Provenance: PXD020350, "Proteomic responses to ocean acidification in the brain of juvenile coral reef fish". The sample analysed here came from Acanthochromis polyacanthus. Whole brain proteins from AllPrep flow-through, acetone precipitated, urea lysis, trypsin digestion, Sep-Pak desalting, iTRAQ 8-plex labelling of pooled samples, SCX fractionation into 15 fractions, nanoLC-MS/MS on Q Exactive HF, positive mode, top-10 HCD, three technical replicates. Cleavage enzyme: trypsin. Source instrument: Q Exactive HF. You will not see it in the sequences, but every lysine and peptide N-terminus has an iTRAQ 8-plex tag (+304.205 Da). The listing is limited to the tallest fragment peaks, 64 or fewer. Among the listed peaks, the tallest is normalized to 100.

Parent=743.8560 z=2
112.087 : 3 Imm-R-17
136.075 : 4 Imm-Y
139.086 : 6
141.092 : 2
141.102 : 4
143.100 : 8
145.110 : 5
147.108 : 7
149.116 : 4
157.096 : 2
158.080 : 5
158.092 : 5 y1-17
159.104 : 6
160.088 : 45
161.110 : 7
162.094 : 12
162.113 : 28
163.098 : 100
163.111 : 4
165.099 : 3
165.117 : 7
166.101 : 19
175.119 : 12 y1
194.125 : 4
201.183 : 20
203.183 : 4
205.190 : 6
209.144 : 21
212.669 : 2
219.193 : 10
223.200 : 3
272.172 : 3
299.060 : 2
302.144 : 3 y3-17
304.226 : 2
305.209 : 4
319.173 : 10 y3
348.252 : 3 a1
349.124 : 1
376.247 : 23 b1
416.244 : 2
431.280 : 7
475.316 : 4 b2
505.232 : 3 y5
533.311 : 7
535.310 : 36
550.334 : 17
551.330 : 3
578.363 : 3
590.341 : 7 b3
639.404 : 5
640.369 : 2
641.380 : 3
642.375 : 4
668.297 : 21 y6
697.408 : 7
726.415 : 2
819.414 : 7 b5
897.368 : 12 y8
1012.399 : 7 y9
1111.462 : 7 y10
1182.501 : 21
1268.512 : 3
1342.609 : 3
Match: AVDNDYGESGR - 99%
Modified residues: only the fixed ones
Chemical formula: C54[13C]7H95N18[15N]O24
Calculated mass: 1485.7003 Da
Protein's organism: Acanthochromis polyacanthus
Measured neutral mass: 1485.697 Da
Residues the ladder does not order: N4-D5, G7-E8, S9-G10